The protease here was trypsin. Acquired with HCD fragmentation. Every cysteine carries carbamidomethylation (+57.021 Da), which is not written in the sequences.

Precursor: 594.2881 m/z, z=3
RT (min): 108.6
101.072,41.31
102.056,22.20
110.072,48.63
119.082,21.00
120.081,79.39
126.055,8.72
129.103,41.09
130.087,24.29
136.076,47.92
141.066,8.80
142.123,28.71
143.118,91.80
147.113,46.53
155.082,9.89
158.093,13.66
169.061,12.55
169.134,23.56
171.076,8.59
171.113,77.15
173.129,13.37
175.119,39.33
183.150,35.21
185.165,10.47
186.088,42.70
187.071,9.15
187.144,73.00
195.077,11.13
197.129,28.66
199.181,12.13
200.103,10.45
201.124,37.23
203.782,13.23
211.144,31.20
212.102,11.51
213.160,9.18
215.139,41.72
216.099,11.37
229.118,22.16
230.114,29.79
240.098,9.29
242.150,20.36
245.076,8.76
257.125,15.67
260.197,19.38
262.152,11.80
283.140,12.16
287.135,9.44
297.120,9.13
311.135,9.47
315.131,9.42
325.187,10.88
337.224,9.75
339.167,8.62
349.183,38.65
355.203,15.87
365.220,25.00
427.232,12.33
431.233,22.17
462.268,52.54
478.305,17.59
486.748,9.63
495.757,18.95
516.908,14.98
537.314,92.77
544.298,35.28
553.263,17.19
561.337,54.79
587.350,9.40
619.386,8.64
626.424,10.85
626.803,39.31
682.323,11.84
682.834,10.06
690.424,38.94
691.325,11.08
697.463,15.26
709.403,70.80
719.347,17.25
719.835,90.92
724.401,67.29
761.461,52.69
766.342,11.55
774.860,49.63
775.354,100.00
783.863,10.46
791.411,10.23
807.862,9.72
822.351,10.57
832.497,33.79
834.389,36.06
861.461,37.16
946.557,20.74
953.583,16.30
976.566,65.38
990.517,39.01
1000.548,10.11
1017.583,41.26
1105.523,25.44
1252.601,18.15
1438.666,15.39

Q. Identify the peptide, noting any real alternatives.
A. ITQGQ[Deamidated]FDEHYVLSSR (near certain)

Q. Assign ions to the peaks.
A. 175.12 [y1]; 262.15 [y2]; 349.18 [y3]; 462.27 [y4]; 561.34 [y5]; 724.40 [y6]; 861.46 [y7]; 431.23 [y7++]; 495.76 [y8++]; 1105.52 [y9]; 1252.60 [y10]; 626.80 [y10++]; 691.33 [y11++]; 1438.67 [y12]; 719.84 [y12++]; 783.86 [y13++]; 834.39 [y14++]; 215.14 [b2]; 158.09 [y1-NH3]; 486.75 [y8-H2O++]; 682.32 [y11-H2O++]; 774.86 [y13-H2O++]; 775.35 [y13-NH3++]; 197.13 [b2-H2O]; 325.19 [b3-H2O]; 187.14 [a2]; 173.13 [internal LS-CO]; 185.17 [internal VL-CO]; 186.09 [internal QG]; 187.07 [internal GQ[Deamidated]]; 201.12 [internal LS]; 212.10 [internal TQ-H2O]; 213.16 [internal VL]; 230.11 [internal TQ]; 245.08 [internal DE]; 287.14 [internal TQG]; 315.13 [internal QGQ[Deamidated]]; 101.07 [immonium Q]; 102.06 [immonium E]; 110.07 [immonium H]; 120.08 [immonium F]; 136.08 [immonium Y]

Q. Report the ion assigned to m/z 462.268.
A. What appears at m/z 462.268 is y4, namely the last 4 residues (LSSR), charge 1+.

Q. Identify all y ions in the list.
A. y1, y2, y3, y4, y5, y6, y7, y8, y9, y10, y11, y12, y13 and y14.